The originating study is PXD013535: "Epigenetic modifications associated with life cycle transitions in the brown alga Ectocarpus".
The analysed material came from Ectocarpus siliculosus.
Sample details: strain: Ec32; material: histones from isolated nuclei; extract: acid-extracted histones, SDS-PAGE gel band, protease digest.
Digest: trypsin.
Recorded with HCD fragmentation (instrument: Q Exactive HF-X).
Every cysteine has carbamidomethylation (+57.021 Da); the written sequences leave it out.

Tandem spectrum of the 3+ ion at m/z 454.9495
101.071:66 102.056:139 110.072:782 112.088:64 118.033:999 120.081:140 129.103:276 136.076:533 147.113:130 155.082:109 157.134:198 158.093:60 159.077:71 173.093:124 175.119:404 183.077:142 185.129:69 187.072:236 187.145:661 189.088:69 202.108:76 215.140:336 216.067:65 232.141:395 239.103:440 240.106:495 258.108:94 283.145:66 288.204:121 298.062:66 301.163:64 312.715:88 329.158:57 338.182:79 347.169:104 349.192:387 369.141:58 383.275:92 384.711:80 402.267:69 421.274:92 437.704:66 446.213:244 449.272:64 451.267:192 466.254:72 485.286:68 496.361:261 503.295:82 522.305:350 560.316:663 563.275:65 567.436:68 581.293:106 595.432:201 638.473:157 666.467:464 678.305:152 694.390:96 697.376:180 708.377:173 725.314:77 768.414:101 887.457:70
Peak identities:
- 110.072: imm. H
- 560.316: y5
- 666.467: b6
- 175.119: y1
- 349.192: y6(2+)
- 496.361: b4
- 595.432: b5
- 697.376: y6
- 638.473: a6
- 288.204: y2
- 768.414: y7
- 383.275: b3
- 503.295: y4
- 384.711: y7(2+)
- 402.267: b7(2+)
- 485.286: y4-18
- 567.436: a5
- 449.272: precursor-17(3+)
- 112.088: imm. R-17
- 158.093: y1-17
Top candidate: RILIVAHGNTIR 99%
Formula: C60H107N21O15; Protein: Phosphoglycerate mutase (Esi_0006_0075, D8LQF3); Location: 248-259; Organism: Ectocarpus siliculosus; Neutral mass: 1361.827 Da